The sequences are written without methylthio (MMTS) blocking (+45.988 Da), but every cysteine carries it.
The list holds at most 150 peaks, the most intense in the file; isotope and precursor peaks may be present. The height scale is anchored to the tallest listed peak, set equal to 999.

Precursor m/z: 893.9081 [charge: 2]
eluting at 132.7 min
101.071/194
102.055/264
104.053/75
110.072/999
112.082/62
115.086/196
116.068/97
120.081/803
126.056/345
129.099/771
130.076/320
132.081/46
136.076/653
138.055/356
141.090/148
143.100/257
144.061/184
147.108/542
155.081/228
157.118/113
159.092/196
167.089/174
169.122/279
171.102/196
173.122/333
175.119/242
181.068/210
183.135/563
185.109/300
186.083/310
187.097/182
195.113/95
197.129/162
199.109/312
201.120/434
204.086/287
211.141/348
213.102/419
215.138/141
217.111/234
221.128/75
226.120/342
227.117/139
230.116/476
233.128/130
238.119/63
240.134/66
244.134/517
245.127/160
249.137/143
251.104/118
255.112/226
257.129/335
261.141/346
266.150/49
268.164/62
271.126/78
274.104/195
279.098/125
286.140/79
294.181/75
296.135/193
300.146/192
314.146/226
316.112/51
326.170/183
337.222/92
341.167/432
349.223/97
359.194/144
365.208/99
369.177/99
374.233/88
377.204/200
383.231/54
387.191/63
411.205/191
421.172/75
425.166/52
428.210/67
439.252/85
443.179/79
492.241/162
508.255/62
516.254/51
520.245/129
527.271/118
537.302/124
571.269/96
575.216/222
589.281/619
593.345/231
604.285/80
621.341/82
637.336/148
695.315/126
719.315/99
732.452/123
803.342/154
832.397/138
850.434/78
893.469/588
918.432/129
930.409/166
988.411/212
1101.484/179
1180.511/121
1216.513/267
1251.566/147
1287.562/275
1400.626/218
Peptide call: ESGILADLNALDGCGHR - 90%
Modifications: only the fixed ones
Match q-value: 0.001
Taxon: Campylobacter jejuni
Order taken from the database: E1-G3, N9-A10, L11-D12, G13-H16
Assigned peaks: 110.072 is imm. H; 1287.562 is y12; 1216.513 is y11; 102.055 is a1; 175.119 is y1; 575.216 is y5; 1400.626 is y13; 988.411 is y9; 274.104 is b3; 1101.484 is y10; 803.342 is y7; 359.194 is a4; 369.177 is b4-H2O; 387.191 is b4

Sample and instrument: Sampled organism(s): Campylobacter jejuni subsp. jejuni 81116. Conditions of this sample: strain: 81116; genome: CP000814; material: cells; extract: periplasmic proteins (osmotic shock, TCA precipitation); medium: BHI with 5% fetal bovine serum; time: 16-18 h; setting: microaerobic, 37 °C. Digestion was done with trypsin. The mass spectrometer was Q Exactive.